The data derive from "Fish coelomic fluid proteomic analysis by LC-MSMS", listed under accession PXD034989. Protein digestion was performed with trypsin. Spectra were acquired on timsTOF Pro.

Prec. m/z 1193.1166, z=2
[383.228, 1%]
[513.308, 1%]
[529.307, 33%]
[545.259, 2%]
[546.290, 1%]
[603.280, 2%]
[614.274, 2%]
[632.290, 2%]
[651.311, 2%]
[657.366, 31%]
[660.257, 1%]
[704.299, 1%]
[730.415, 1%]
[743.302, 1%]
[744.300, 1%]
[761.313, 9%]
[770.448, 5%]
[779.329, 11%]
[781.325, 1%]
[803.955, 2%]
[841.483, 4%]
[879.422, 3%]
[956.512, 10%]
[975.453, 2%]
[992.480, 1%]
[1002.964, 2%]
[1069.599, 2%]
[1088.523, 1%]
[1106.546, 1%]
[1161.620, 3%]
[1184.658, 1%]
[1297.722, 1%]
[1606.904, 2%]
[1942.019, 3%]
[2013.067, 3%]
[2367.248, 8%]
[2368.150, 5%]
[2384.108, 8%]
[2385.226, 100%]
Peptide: DGSIATSM(+15.99)PVLDLIDAIQPGSIR (prob. 99%)
Modifications: oxidation on M8
Formula: C102H173N27O36S
Error: -3.0 ppm
Intensity explained: 83%
Backbone bonds with an ion: 13 of 22
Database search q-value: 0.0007
Measured neutral mass: 2384.219 Da
Residues whose order the peaks leave open: D1-I4, P9-V10, D12-L13, P19-R23
Labelled peaks:
- 529.307: y5
- 545.259: b6
- 614.274: b7-H2O
- 632.290: b7
- 657.366: y6
- 761.313: b8-H2O
- 770.448: y7
- 779.329: b8
- 803.955: y15++
- 841.483: y8
- 956.512: y9
- 975.453: b10
- 1069.599: y10
- 1088.523: b11
- 1297.722: y12
- 1606.904: y15
- 1942.019: y18
- 2013.067: y19
- 2385.226: precursor